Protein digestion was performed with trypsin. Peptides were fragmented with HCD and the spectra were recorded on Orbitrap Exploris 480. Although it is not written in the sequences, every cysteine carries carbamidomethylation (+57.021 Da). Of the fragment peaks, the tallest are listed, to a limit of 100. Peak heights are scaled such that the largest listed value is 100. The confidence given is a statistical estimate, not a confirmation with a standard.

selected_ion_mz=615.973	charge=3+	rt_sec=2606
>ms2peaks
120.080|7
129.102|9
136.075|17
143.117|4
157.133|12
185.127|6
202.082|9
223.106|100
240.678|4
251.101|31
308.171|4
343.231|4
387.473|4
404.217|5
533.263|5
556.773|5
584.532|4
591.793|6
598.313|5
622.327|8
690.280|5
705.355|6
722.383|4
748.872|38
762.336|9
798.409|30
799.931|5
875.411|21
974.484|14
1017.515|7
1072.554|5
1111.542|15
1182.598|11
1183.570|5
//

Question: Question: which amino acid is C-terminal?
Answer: R = arginine.

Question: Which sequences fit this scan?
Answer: SYVSNIAHVLNDETQR (0.99)

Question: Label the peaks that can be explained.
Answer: y3 = 404.217, y4 = 533.263, y6 = 762.336, y7 = 875.411, y8 = 974.484, y9 = 1111.542, y10(2+) = 591.793, y12(2+) = 705.355, y13(2+) = 748.872, y14(2+) = 798.409, b2 = 251.101, a2 = 223.106, IA-CO internal = 157.133, IA internal = 185.127, SN internal = 202.082, AHV internal = 308.171, Imm-Y = 136.075

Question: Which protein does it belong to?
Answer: Pre-mRNA-splicing factor 18 (prp-18, O45431), residues 305 to 320.

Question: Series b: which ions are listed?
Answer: b2.

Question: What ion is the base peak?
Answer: Identity of m/z 223.106: a2 - the first 2 residues (SY), charge 1+, minus CO.